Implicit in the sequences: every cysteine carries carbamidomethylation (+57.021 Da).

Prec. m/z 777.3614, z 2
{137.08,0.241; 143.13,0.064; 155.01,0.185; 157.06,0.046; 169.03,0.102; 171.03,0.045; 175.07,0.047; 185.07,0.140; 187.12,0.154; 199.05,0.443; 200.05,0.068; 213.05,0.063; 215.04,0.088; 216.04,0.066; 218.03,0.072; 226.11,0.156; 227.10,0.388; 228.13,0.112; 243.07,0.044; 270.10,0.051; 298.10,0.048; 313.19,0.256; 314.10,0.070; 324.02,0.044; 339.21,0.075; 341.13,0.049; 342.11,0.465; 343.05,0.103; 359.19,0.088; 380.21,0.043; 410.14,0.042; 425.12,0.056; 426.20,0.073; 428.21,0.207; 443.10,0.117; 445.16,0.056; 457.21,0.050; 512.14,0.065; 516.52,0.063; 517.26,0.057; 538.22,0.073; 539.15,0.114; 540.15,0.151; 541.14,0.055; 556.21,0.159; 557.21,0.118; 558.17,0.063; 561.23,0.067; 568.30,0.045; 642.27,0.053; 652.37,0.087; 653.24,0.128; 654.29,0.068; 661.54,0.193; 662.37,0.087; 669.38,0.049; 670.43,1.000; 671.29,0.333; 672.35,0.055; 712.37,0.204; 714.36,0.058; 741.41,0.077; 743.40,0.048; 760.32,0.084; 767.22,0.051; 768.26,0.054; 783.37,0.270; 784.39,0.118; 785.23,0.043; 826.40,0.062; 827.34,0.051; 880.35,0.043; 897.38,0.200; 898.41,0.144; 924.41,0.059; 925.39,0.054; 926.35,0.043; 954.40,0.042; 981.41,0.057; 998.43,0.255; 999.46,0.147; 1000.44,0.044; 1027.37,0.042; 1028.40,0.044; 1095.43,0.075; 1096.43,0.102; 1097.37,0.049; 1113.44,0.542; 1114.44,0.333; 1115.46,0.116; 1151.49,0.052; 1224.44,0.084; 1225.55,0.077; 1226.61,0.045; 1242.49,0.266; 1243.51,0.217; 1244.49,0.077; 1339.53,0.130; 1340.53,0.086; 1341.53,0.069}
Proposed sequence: VDPEDTNLNQDSAK(+8.01)
Confidence in the match: near certain
Mods: a heavy SILAC label on K14
Monoisotopic mass: 1552.7096 Da
Mass error: -0.9 ppm
Explained intensity: 47%
Bond coverage: 9 of 13
Organism: Homo sapiens
Assignments: 670.43 (y12++ or y6), 1113.44 (y10), 1114.44 (y10 iso1), 783.37 (y7), 1242.49 (y11), 313.19 (y3), 998.43 (y9 or b9), 137.08 (y1-H2O), 1243.51 (y11 iso1), 428.21 (y4), 897.38 (y8), 155.01 (y1), 556.21 (b5 or y5), 226.11 (y2), 187.12 (a2), 898.41 (y8 iso1), 1339.53 (y12), 653.24 (y6-NH3), 784.39 (y7 iso1), 539.15 (y5-NH3 or b5-NH3), 1096.43 (y10-NH3), 215.04 (b2), 1340.53 (y12 iso1), 1224.44 (b11-NH3), 1095.43 (y10-H2O), 654.29 (y6-NH3 iso1), 1097.37 (y10-NH3 iso1), 880.35 (y8-NH3), 410.14 (y4-H2O)

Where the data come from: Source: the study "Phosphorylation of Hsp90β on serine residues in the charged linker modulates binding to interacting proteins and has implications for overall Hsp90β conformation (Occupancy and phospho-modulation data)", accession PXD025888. Sample source (organism): Homo sapiens. The instrument used was Orbitrap Fusion. Fragment m/z values are accurate only to about 0.5.